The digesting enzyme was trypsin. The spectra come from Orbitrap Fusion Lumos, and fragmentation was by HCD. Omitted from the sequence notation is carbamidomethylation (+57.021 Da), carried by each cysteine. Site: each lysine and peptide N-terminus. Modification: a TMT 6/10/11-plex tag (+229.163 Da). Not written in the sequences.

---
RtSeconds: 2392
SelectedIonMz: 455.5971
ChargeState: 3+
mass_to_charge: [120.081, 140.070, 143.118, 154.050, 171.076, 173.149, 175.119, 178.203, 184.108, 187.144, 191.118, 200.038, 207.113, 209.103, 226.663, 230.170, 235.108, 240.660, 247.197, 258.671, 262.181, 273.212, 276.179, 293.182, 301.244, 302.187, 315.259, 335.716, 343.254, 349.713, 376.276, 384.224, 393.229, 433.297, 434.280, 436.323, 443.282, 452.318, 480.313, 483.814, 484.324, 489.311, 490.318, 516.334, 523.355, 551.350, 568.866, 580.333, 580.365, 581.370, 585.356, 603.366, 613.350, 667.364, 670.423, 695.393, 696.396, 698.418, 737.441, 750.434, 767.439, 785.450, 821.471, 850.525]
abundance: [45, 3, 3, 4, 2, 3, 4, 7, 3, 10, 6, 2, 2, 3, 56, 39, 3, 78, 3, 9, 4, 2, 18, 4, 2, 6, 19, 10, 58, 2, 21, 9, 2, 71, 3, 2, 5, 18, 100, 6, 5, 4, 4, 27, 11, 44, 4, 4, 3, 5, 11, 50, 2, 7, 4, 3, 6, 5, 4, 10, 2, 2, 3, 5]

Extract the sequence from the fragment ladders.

Since the precursor at m/z 455.5971 has charge 3+, its neutral mass is 1363.769 Da.

y series, reading in from the C-terminus, initial value water plus a proton (19.018):
y1 376.276: +357.258 = K(+229.16)
y2 433.297: +57.021 = G
y3 580.333: +147.036 = M(+15.99)
y4 667.364: +87.031 = S
The whole peptide (MH+) lies 697.41 above the last y ion, matching a gap, left open

Beginning at a proton (1.007), read the b ions from the N-terminus:
b1 343.254: +342.247 = L/I with the terminal +229.16
b2 480.313: +137.059 = H
b3 551.350: +71.037 = A
b4 698.418: +147.068 = F
b5 785.450: +87.032 = S
Step from the last b ion to MH+ less water: 561.32 = a gap, left open

The match is LHAFSM[+15.9949]GK (calculated mass 1363.769 Da). These steps cannot tell L from I.

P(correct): 0.99
Explained peaks:
- 480.31: b2
- 240.66: b2++
- 433.30: y2
- 343.25: b1
- 603.37: y4-CH4SO
- 120.08: Imm-F
- 551.35: b3
- 230.17: whole tag
- 516.33: y3-CH4SO
- 376.28: y1
- 315.26: a1
- 452.32: a2
- 276.18: b3++
- 523.36: a3
- 750.43: y5-CH4SO
- 384.22: b5-H2O++
- 667.36: y4
- 698.42: b4
- 580.33: y3
- 670.42: a4
- 235.11: internal FS
- 209.10: internal HA
- 821.47: y6-CH4SO
- 349.71: b4++
- 393.23: b5++
- 207.11: internal FS-CO
- 767.44: b5-H2O
- 785.45: b5